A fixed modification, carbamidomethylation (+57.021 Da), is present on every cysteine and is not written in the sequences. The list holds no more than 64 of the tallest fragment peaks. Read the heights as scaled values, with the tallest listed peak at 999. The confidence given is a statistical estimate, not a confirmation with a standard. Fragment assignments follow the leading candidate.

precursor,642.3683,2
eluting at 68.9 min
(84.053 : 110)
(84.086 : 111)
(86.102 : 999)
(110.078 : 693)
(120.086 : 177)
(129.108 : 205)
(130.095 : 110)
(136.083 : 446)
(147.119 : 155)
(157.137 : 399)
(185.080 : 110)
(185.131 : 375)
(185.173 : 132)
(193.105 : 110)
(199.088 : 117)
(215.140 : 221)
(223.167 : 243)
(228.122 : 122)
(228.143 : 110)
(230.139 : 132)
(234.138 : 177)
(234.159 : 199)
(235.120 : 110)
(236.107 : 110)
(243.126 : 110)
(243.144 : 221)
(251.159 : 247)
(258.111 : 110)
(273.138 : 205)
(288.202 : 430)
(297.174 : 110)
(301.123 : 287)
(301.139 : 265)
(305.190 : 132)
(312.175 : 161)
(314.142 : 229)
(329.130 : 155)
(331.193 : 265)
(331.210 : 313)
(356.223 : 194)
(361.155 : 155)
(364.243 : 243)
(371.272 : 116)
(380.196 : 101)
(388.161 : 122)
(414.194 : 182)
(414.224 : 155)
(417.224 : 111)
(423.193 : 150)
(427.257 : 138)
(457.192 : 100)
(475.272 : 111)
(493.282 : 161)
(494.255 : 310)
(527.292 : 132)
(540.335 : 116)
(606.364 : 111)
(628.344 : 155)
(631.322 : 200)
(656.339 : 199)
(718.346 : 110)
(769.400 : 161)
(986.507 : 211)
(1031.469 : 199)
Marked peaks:
  157.137 a2
  185.131 b2
  234.138 y2
  331.193 y3
  427.257 b4
  494.255 y4
  540.335 b5
  631.322 y5
  986.507 y8
Peptide candidates:
  ALLEIIHYPSK (confidence 99%)
Chemical formula: C61H98N14O16 | Precursor error: -5.0 ppm | Share of listed intensity explained: 17% | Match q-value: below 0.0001 | Source protein: Peptide deformylase (def, P56419) | Location: 2-12 | Species: Helicobacter pylori | Observed mass: 1282.722 Da

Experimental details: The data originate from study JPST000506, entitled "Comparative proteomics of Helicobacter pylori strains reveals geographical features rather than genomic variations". Conditions of this sample: organism: Helicobacter pylori. The protease used was trypsin.